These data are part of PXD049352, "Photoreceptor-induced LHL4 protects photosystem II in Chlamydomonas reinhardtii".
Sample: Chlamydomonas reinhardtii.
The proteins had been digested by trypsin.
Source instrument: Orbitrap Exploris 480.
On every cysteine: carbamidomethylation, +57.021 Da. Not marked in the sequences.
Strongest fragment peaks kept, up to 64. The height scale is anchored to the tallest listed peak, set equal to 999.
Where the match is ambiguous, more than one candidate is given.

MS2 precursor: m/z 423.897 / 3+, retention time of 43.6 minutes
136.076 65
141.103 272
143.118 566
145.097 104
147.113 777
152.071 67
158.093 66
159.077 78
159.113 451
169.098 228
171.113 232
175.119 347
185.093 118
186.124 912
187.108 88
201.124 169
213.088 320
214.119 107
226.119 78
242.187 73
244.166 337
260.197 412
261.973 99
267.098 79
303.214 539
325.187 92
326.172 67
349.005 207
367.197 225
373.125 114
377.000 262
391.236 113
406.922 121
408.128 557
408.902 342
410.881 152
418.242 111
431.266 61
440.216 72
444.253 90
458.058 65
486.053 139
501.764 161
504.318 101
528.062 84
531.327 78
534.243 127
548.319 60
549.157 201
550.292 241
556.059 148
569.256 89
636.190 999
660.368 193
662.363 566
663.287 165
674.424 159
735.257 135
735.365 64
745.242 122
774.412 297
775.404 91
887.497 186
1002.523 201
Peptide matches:
* VAPDLNELDKR [0.99]
Modified residues: none
Theoretical neutral mass: 1268.6725 Da
Bond coverage: 9 of 10
From protein: Dihydroorotate dehydrogenase (quinone), mitochondrial (CHLRE_03g199423v5, A0A2K3DZJ5)
Position in protein: 251-261
Taxon: Chlamydomonas reinhardtii
Precursor neutral mass: 1268.669 Da
Order not fixed by the main ion series: V1-A2
Peak annotations:
136.076 65 n/a
141.103 272 n/a
143.118 566 a2
145.097 104 n/a
147.113 777 n/a
152.071 67 n/a
158.093 66 y1-NH3
159.077 78 n/a
159.113 451 n/a
169.098 228 n/a
171.113 232 b2
175.119 347 y1
185.093 118 n/a
186.124 912 n/a
187.108 88 n/a
201.124 169 n/a
213.088 320 n/a
214.119 107 n/a
226.119 78 n/a
242.187 73 n/a
244.166 337 n/a
260.197 412 n/a
261.973 99 n/a
267.098 79 n/a
303.214 539 y2
325.187 92 n/a
326.172 67 int PDL
349.005 207 n/a
367.197 225 y9+++
373.125 114 n/a
377.000 262 n/a
391.236 113 n/a
406.922 121 n/a
408.128 557 n/a
408.902 342 n/a
410.881 152 n/a
418.242 111 y3
431.266 61 n/a
440.216 72 int PDLN
444.253 90 y7++
458.058 65 n/a
486.053 139 n/a
501.764 161 y8++
504.318 101 n/a
528.062 84 n/a
531.327 78 y4
534.243 127 n/a
548.319 60 n/a
549.157 201 n/a
550.292 241 y9++
556.059 148 n/a
569.256 89 int PDLNE
636.190 999 n/a
660.368 193 y5
662.363 566 n/a
663.287 165 n/a
674.424 159 n/a
735.257 135 n/a
735.365 64 n/a
745.242 122 n/a
774.412 297 y6
775.404 91 n/a
887.497 186 y7
1002.523 201 y8